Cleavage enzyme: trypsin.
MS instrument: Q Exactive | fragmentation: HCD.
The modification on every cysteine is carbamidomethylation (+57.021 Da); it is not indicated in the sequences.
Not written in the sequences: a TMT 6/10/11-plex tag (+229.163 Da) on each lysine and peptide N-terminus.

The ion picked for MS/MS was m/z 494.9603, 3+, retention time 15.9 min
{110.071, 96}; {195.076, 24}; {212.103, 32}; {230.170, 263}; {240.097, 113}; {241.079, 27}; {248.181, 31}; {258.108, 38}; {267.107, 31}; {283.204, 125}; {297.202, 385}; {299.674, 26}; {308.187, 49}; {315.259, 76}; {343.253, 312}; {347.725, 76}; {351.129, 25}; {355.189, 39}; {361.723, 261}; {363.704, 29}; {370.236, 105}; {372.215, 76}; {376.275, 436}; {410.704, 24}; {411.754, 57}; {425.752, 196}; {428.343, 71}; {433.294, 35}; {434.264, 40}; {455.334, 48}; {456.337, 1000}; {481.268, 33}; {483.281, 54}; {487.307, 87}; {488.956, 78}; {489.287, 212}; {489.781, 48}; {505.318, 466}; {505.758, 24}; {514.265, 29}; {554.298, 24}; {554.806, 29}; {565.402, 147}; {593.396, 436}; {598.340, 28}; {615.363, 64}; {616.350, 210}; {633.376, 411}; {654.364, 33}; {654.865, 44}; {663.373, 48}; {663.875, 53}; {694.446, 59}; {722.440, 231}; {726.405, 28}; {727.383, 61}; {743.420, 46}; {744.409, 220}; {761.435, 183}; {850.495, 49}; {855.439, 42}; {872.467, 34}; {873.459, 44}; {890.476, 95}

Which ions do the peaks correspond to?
{"376.275": "y1 +K", "505.318": "y2 +E", "633.376": "y3 +Q", "761.435": "y4 +Q", "890.476": "y5 +E", "343.253": "b1 +L", "456.337": "b2 +L", "593.396": "b3 +H", "297.202": "b3^2", "722.440": "b4 +E", "361.723": "b4^2", "850.495": "b5 +Q", "425.752": "b5^2", "489.781": "b6^2 +Q", "554.298": "b7^2 +E", "487.307": "y2-18", "615.363": "y3-18", "616.350": "y3-17", "308.187": "y3-18^2", "743.420": "y4-18", "744.409": "y4-17", "372.215": "y4-18^2", "872.467": "y5-18", "505.758": "y6-17^2", "481.268": "b6-17^2", "315.259": "a1", "428.343": "a2", "565.402": "a3", "694.446": "a4", "488.956": "precursor-18^3", "489.287": "precursor-17^3", "240.097": "internal EQ-18", "258.108": "internal EQ", "267.107": "internal HE", "110.071": "immonium H", "230.170": "cleaved tag"}

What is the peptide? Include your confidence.
LLHEQQEK
Confidence: high, 99%

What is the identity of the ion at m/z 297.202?
You are looking at b3^2 at m/z 297.202, which corresponds to the first 3 residues (LLH), charge 2+.